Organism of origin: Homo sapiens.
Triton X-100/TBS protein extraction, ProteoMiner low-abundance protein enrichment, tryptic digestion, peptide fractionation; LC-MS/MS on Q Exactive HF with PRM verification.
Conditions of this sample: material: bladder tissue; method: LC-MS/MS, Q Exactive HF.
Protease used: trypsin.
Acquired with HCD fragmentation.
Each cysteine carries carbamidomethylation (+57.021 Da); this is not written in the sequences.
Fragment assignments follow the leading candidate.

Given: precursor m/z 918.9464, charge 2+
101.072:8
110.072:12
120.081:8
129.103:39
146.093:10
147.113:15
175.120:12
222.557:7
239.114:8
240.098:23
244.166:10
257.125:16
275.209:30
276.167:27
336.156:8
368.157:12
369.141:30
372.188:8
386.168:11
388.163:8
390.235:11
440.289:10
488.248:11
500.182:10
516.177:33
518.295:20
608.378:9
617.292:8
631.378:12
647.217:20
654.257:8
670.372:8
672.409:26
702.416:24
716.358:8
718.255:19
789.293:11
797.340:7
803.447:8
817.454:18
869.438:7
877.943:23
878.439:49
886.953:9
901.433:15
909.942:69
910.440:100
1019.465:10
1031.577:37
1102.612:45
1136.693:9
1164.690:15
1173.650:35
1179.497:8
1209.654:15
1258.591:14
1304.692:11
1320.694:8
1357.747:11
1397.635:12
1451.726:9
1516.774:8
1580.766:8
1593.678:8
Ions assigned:
147.11: y_1
275.21: y_2
390.24: y_3
518.30: y_4
631.38: y_5
702.42: y_6
1031.58: y_9
1102.61: y_10
1173.65: y_11
1304.69: y_12
1451.73: y_13
1580.77: y_14
257.13: b_2
386.17: b_3
129.10: y_1-H2O
1516.77: y_14-CH4SO
239.11: b_2-H2O
240.10: b_2-NH3
368.16: b_3-H2O
369.14: b_3-NH3
516.18: b_4-NH3
647.22: b_5-NH3
718.26: b_6-NH3
789.29: b_7-NH3
101.07: a_1
886.95: p-CH4SO^2+
909.94: p-H2O^2+
910.44: p-NH3^2+
372.19: internal-QDK
First choice: QQEM[Oxidation]MAALTDAIQDKK - tentative; or QQEMM[Oxidation]AALTDAIQDKK - tentative
Positional isomers that this scan does not fully resolve.
Taxon: Homo sapiens | Precursor neutral mass: 1835.878 Da